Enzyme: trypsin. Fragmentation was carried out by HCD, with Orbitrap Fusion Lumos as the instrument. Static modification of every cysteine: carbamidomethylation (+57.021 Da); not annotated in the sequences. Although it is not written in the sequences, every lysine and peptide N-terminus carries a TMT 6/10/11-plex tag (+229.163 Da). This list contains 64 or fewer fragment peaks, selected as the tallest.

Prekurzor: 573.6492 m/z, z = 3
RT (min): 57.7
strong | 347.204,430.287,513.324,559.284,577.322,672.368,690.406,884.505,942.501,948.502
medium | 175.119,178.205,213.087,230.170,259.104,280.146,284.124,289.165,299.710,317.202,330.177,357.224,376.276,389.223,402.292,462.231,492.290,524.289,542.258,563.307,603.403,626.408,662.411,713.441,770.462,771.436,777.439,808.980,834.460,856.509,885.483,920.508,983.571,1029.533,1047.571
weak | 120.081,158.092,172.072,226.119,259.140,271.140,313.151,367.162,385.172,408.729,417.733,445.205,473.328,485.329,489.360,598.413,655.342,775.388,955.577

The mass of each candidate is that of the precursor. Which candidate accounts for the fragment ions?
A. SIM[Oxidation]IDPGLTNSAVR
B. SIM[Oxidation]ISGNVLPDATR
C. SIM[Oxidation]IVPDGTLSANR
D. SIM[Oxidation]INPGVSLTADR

SIM[Oxidation]ISGNVLPDATR, labeled B. Matched fragment ions of the b and y series: 6 for A, 18 for B, 7 for C and 7 for D.

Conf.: 99%
Peak labels: 175.119 = y1, 347.204 = y3, 462.231 = y4, 559.284 = y5, 280.146 = y5(2+), 672.368 = y6, 771.436 = y7, 885.483 = y8, 942.501 = y9, 1029.533 = y10, 317.202 = b1, 430.287 = b2, 577.322 = b3, 690.406 = b4, 777.439 = b5, 834.460 = b6, 948.502 = b7, 1047.571 = b8, 158.092 = y1-17, 259.140 = y2-17, 330.177 = y3-17, 445.205 = y4-17, 542.258 = y5-17, 271.140 = y5-18(2+), 655.342 = y6-17, 513.324 = b3-64, 626.408 = b4-64, 713.441 = b5-64, 770.462 = b6-64, 884.505 = b7-64, 983.571 = b8-64, 402.292 = a2, 662.411 = a4, 920.508 = a7, 172.072 = int. GN, 213.087 = int. PD, 259.104 = int. SGN, 284.124 = int. PDA, 385.172 = int. PDAT, 230.170 = cleaved tag